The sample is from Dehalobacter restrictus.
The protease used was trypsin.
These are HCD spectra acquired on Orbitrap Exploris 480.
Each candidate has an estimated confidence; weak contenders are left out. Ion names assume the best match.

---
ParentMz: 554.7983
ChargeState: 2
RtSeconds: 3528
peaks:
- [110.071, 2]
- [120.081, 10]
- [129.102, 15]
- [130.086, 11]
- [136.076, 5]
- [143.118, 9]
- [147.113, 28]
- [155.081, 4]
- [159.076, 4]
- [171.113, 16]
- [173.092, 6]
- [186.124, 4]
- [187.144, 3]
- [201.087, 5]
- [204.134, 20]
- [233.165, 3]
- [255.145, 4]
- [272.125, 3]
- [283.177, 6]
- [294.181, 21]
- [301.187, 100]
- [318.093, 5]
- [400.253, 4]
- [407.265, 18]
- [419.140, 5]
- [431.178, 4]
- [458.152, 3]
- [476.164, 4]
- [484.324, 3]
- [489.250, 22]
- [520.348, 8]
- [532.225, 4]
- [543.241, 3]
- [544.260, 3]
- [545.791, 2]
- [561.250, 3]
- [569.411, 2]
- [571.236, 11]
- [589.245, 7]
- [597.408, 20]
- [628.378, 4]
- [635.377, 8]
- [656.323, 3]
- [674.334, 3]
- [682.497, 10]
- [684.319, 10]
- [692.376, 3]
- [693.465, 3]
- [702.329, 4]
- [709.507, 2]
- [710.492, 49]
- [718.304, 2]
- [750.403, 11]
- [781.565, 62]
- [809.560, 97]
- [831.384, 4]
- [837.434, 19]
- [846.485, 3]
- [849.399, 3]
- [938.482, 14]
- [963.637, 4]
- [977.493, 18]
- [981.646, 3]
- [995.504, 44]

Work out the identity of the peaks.
| m/z | ion |
|---|---|
| 147.11 | y1 +K |
| 294.18 | y2 +F |
| 407.27 | y3 +L |
| 520.35 | y4 +I |
| 635.38 | y5 +D |
| 750.40 | y6 +D |
| 837.43 | y7 +S |
| 938.48 | y8 +T |
| 995.50 | y9 +G |
| 171.11 | b2 +IG |
| 589.25 | b6 |
| 702.33 | b7 +I |
| 129.10 | y1-H2O |
| 130.09 | y1-NH3 |
| 977.49 | y9-H2O |
| 489.25 | y9-H2O++ |
| 571.24 | b6-H2O |
| 684.32 | b7-H2O |
| 143.12 | a2 |
| 561.25 | a6 |
| 674.33 | a7 |
| 545.79 | p-H2O++ |
| 318.09 | int. SDD |
| 419.14 | int. TSDD |
| 431.18 | int. SDDI |
| 120.08 | imm. F |

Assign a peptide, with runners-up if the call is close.
IGTSDDILFK
Confidence in the match: 0.99
Competing matches: none
Likely co-fragmented peptide: RLLTILVPGK, charge 2, m/z 555.37; its peaks: y2 204.13, y3 301.19, y4 400.25, b4 484.32, b5 597.41, b6 710.49, b7 809.56, b9 963.64